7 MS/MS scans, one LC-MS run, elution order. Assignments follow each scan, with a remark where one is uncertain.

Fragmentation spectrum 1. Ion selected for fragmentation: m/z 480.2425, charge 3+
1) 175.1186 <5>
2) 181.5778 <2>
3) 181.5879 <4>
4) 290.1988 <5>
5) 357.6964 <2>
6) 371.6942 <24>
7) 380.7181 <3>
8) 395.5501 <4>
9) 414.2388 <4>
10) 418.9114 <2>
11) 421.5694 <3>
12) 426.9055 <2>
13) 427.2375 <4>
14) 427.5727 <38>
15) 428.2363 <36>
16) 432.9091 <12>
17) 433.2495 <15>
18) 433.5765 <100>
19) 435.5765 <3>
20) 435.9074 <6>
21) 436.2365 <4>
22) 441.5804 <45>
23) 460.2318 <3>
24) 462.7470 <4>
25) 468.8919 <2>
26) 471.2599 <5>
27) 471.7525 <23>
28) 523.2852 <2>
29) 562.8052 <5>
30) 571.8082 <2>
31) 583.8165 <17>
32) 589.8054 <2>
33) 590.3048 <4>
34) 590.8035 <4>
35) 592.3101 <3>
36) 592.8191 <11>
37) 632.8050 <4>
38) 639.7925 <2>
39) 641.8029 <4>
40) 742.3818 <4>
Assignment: [TMTpro]-RTS[Phospho]EYSRR (confidence 0.40); [TMTpro]-RT[Phospho]SEYSRR (confidence 0.25); [TMTpro]-RTSEYS[Phospho]RR (confidence 0.25)
Too few site-determining ions to place the modification firmly.
Interpreted peaks (top candidate): 175.1186 (y1+), 632.8050 (b7++), 380.7181 (b4-H3PO4++), 583.8165 (b7-H3PO4++)

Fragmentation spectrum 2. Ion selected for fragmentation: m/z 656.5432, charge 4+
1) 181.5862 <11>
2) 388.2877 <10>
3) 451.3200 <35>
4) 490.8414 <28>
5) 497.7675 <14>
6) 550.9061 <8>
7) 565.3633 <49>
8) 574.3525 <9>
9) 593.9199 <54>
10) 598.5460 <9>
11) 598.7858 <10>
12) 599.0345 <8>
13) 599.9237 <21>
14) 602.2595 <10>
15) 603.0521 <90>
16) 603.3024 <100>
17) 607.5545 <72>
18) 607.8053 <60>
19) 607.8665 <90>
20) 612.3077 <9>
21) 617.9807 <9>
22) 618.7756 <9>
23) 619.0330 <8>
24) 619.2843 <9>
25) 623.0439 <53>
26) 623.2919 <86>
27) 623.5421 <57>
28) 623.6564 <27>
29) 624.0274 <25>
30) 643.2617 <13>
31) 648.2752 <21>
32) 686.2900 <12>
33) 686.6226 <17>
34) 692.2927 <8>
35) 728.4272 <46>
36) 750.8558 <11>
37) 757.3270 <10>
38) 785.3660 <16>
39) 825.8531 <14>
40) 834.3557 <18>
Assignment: [TMTpro]-ISS[Phospho]FHS[Phospho]NNYDHEYNK[TMTpro] (confidence 0.60); [TMTpro]-IS[Phospho]SFHS[Phospho]NNYDHEYNK[TMTpro] (confidence 0.30)
Too few site-determining ions to place the modification firmly.
Interpreted peaks (top candidate): 451.3200 (y1+), 565.3633 (y2+), 728.4272 (y3+), 497.7675 (y5++), 750.8558 (y9++), 834.3557 (y10++), 602.2595 (y11+++), 785.3660 (y10-H3PO4++), 574.3525 (b3-H3PO4+)

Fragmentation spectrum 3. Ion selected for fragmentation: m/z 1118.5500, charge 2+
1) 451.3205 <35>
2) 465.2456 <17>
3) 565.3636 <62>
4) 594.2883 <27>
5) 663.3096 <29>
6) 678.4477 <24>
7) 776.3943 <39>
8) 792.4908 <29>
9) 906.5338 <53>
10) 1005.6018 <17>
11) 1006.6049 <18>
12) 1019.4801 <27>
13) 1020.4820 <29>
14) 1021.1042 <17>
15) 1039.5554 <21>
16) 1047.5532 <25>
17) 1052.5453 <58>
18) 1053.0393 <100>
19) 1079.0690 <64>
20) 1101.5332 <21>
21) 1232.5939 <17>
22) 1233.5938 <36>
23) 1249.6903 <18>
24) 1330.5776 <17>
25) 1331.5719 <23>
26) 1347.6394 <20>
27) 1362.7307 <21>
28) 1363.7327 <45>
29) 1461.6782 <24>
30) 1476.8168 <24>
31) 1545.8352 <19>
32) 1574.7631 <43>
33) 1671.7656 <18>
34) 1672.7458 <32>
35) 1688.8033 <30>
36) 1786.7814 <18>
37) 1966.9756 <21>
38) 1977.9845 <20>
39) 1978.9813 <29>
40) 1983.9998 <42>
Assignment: [TMTpro]-C[Carbamidomethyl]ES[Phospho]INENVNNINK[TMTpro] (confidence 0.99)
Interpreted peaks: 451.3205 (y1+), 565.3636 (y2+), 678.4477 (y3+), 792.4908 (y4+), 906.5338 (y5+), 1005.6018 (y6+), 1362.7307 (y9+), 465.2456 (b1+), 594.2883 (b2+), 1330.5776 (b8+), 663.3096 (b3-H3PO4+), 776.3943 (b4-H3PO4+), 1019.4801 (b6-H3PO4+), 1232.5939 (b8-H3PO4+), 1006.6049 (y6+ isotope), 1020.4820 (b6-H3PO4+ isotope), 1331.5719 (b8+ isotope)

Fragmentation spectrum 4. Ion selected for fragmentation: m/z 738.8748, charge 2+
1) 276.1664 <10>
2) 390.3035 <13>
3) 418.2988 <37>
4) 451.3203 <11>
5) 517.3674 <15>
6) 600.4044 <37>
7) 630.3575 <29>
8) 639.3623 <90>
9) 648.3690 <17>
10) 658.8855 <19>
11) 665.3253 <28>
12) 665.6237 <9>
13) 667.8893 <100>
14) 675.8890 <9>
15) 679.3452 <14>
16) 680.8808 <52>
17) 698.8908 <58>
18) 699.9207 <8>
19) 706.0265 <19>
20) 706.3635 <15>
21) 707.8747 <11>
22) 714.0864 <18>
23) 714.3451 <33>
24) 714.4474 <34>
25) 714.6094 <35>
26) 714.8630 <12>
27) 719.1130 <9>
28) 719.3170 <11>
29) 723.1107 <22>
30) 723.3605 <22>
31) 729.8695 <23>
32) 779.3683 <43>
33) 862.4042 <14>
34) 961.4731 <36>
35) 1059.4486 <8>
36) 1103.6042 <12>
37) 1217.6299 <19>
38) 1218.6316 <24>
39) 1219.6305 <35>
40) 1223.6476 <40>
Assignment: [TMTpro]-IVT[Phospho]NPYERT (confidence 0.99)
Interpreted peaks: 276.1664 (y2+), 665.3253 (y5+), 779.3683 (y6+), 1059.4486 (y8+), 418.2988 (b1+), 517.3674 (b2+), 679.3452 (b8++), 862.4042 (y7-H3PO4+), 961.4731 (y8-H3PO4+), 600.4044 (b3-H3PO4+), 714.4474 (b4-H3PO4+), 1103.6042 (b7-H3PO4+), 630.3575 (b8-H3PO4++), 390.3035 (a1+), 729.8695 (parent-H2O++)

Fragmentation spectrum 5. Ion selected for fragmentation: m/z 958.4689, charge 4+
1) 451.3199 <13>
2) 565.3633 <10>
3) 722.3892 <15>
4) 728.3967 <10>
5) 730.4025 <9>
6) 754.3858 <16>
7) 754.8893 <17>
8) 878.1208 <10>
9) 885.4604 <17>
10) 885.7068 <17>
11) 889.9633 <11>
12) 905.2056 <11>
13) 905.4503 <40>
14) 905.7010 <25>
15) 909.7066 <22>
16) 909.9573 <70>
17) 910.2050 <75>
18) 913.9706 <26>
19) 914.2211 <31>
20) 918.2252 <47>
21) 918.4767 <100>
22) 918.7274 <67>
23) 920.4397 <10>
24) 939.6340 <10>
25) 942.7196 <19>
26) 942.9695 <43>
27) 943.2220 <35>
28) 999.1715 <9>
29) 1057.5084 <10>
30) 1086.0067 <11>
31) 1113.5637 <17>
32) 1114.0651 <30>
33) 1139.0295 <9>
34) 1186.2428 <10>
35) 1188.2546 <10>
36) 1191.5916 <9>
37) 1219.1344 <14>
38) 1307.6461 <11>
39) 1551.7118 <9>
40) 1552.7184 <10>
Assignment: [TMTpro]-NEIS[Phospho]GEIYDEDQNK[TMTpro]PIGHNNYM[Oxidation]NK[TMTpro] (confidence 0.90)
Interpreted peaks: 451.3199 (y1+), 565.3633 (y2+), 754.3858 (y10++), 1057.5084 (y21+++), 722.3892 (y10-CH4SO++), 730.4025 (b4-H3PO4+), 1307.6461 (b9-H3PO4+), 1551.7118 (b11-H3PO4+), 1113.5637 (b14-H3PO4++), 754.8893 (y10++ isotope), 1114.0651 (b14-H3PO4++ isotope), 1552.7184 (b11-H3PO4+ isotope)

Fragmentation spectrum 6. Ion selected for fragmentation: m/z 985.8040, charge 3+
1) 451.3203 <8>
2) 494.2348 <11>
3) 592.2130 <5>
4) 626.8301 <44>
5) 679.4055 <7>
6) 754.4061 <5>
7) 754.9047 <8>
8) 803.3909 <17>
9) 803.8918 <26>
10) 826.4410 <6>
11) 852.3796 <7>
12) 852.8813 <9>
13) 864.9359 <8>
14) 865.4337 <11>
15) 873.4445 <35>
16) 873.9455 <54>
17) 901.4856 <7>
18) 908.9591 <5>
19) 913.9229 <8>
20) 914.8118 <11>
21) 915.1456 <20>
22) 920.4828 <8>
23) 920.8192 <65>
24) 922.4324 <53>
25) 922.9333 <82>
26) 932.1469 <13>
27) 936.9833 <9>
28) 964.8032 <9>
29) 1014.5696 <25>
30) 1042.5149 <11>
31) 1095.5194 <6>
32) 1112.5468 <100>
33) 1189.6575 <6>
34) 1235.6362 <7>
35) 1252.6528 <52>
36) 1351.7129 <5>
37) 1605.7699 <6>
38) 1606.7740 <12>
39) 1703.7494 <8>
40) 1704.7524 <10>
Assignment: [TMTpro]-LNHS[Phospho]YIPS[Phospho]NNVPLSEM[Oxidation]NNK[TMTpro] (confidence 0.90)
Interpreted peaks: 451.3203 (y1+), 679.4055 (y3+), 826.4410 (y4+), 1042.5149 (y6+), 1252.6528 (y8+), 626.8301 (y8++), 1351.7129 (y9+), 922.4324 (y13++), 1112.5468 (b6+), 1703.7494 (b11+), 852.3796 (b11++), 1235.6362 (y8-NH3+), 873.4445 (y13-H3PO4++), 913.9229 (y13-NH3++), 901.4856 (b5-H3PO4+), 1014.5696 (b6-H3PO4+), 1095.5194 (b6-NH3+), 1605.7699 (b11-H3PO4+), 803.3909 (b11-H3PO4++), 592.2130 (PS[Phospho]NNV internal), 803.8918 (b11-H3PO4++ isotope), 852.8813 (b11++ isotope), 873.9455 (y13-H3PO4++ isotope), 922.9333 (y13++ isotope), 1704.7524 (b11+ isotope)

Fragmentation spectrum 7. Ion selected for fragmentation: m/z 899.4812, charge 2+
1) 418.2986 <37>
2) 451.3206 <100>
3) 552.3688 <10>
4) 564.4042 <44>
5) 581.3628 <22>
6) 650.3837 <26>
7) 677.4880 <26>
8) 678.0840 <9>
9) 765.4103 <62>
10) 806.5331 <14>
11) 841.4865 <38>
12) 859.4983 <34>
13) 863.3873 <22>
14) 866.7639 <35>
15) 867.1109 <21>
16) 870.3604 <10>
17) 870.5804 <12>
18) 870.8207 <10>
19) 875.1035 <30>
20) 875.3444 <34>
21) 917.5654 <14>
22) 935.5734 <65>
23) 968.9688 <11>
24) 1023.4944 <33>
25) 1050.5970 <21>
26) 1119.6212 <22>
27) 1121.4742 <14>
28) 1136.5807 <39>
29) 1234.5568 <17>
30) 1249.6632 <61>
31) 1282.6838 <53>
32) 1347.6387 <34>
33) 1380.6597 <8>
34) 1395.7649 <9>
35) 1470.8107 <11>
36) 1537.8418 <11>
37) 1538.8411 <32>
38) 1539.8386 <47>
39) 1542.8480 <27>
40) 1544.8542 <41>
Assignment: [TMTpro]-LYS[Phospho]DEEIIK[TMTpro] (confidence 0.99)
Interpreted peaks: 451.3206 (y1+), 564.4042 (y2+), 677.4880 (y3+), 806.5331 (y4+), 935.5734 (y5+), 1050.5970 (y6+), 1380.6597 (y8+), 418.2986 (b1+), 581.3628 (b2+), 863.3873 (b4+), 1121.4742 (b6+), 1234.5568 (b7+), 1347.6387 (b8+), 917.5654 (y5-H2O+), 1119.6212 (y7-H3PO4+), 1282.6838 (y8-H3PO4+), 650.3837 (b3-H3PO4+), 765.4103 (b4-H3PO4+), 1023.4944 (b6-H3PO4+), 1136.5807 (b7-H3PO4+), 1249.6632 (b8-H3PO4+)

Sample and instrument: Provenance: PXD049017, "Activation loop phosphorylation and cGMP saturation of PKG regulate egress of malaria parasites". The sample was prepared from Plasmodium falciparum 3D7. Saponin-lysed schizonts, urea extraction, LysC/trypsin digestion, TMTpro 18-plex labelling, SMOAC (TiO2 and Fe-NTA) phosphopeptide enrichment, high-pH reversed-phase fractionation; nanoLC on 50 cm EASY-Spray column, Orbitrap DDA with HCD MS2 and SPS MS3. Sample conditions: strain: 3D7; material: schizonts; treatment: compound 2 for 2 h then washout for 15 min; extract: phosphopeptides (SMOAC TiO2 and Fe-NTA), high pH reversed-phase fraction; tmt mix: PKG-GFP control, pkg T695A and pkg T695E lines (rapamycin treated), 3 biological x 2 technical replicates; fraction: 4. The peptides result from digestion with trypsin. Run on Orbitrap Eclipse, fragmented with CID.